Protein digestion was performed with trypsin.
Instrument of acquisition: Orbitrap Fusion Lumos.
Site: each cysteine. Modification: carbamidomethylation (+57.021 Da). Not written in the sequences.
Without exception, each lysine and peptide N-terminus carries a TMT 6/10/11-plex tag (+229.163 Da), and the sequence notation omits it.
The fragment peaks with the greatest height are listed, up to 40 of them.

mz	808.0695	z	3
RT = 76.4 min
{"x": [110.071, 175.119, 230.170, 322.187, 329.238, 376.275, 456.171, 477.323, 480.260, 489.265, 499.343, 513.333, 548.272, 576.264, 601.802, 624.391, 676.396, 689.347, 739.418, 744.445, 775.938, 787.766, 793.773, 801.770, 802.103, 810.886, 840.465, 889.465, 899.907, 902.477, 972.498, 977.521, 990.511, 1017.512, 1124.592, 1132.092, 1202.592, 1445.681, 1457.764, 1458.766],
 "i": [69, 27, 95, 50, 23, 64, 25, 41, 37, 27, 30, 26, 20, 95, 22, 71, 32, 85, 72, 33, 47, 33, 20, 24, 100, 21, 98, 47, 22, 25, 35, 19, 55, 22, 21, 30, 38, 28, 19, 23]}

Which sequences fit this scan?
1. GCEIISTPDQDHTDFTK | confident, 99%

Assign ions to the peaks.
110.071 H immonium, 230.170 intact tag, 376.275 y1, 456.171 internal PDQD, 477.323 y2, 480.260 y6-H2O++, 489.265 y6++, 548.272 a3, 576.264 b3, 601.802 y8-H2O++, 624.391 y3, 689.347 b4, 739.418 y4, 810.886 y12++, 840.465 y5, 889.465 b6, 899.907 b14++, 972.498 b7-H2O, 977.521 y6, 990.511 b7, 1202.592 b9, 1445.681 b11

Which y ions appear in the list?
y1, y2, y3, y4, y5, y6 and y12.